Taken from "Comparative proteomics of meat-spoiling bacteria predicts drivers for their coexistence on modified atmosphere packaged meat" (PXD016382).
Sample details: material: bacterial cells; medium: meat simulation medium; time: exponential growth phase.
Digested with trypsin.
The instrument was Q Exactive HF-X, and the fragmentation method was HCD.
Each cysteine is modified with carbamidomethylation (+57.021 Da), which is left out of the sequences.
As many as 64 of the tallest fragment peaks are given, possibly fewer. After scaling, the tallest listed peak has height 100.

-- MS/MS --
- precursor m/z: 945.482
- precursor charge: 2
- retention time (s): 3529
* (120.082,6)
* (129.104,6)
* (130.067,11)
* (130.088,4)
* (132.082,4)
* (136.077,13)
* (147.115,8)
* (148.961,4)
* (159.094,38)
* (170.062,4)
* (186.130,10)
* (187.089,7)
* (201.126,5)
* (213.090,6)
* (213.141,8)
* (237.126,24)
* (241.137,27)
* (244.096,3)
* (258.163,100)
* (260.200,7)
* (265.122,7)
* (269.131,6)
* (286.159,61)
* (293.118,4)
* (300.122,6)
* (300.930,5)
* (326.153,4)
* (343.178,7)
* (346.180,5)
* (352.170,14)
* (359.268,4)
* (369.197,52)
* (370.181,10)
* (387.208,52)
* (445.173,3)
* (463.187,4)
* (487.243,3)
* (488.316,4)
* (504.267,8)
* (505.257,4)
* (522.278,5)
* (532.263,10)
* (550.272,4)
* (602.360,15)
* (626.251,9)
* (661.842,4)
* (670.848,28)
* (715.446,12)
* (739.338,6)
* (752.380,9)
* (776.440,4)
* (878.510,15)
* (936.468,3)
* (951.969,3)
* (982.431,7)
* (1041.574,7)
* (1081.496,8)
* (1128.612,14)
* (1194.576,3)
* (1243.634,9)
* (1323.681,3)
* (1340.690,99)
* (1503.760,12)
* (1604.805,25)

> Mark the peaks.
{"y1": 147.115, "y2": 260.200, "y3": 359.268, "y4": 488.316, "y5": 602.360, "y6": 715.446, "y7": 878.510, "y8": 1041.574, "y9": 1128.612, "y10": 1243.634, "y11": 1340.690, "y11^2": 670.848, "y12": 1503.760, "y12^2": 752.380, "y13": 1604.805, "b2": 286.159, "b3": 387.208, "b4": 550.272, "y1-H2O": 129.104, "y1-NH3": 130.088, "y11-NH3": 1323.681, "y11-H2O^2": 661.842, "b3-H2O": 369.197, "b4-H2O": 532.263, "a2": 258.163, "a4": 522.278, "parent-H2O^2": 936.468, "internal VT": 201.126, "internal PD": 213.090, "internal TY-CO": 237.126, "internal NE": 244.096, "internal TY": 265.122, "internal PDS": 300.122, "internal YPDS": 463.187, "internal PDSYY": 626.251, "internal PDSYYI": 739.338, "immonium Y": 136.077, "immonium W": 159.094}

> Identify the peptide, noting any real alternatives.
WVTYPDSYYINEVLK (confident)

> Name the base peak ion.
m/z 258.163 represents a2, namely the first 2 residues (WV), charge 1+, minus CO.

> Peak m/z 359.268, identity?
The m/z 359.268 peak is y3, meaning the last 3 residues (VLK), charge 1+.

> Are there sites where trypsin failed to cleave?
None.

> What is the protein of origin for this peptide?
LysR family transcriptional regulator (RAK27_17925, A0AAW9JY99, Carnobacterium maltaromaticum), residues 202 to 216.